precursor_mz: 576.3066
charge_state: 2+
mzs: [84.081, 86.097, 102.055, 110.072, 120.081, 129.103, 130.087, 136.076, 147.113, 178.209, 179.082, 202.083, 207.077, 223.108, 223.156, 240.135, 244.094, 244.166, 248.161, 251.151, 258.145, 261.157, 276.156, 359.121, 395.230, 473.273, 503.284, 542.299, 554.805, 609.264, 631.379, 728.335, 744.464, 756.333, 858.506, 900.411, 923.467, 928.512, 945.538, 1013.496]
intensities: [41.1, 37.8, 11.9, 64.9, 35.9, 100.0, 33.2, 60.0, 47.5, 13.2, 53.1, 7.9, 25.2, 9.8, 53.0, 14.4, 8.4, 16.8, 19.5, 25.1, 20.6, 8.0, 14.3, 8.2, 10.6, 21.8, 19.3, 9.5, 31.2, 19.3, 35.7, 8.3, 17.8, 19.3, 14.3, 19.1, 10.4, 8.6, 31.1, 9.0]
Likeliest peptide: [Acetyl]-YSNIKNIEK via the M+1 peak
Estimated probability: 90%
Not ruled out: none close
Intensity explained: 51%
Backbone bonds with an ion: 7 of 8
Peaks accounted for: 147.113 -> y1, 276.156 -> y2, 503.284 -> y4, 631.379 -> y5, 744.464 -> y6, 858.506 -> y7, 945.538 -> y8, 473.273 -> y8++, 129.103 -> y1-H2O, 130.087 -> y1-NH3, 258.145 -> y2-H2O, 928.512 -> y8-NH3, 84.081 -> immonium K-NH3, 86.097 -> immonium L/I, 102.055 -> immonium E, 136.076 -> immonium Y

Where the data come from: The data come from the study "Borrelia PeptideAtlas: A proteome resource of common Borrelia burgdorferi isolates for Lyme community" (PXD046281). The sample was obtained from Borreliella burgdorferi. Sample details: run type: fraction series; strain: B31-5A4; extract: total proteome, high pH reversed-phase fractionation; fraction: fraction 12.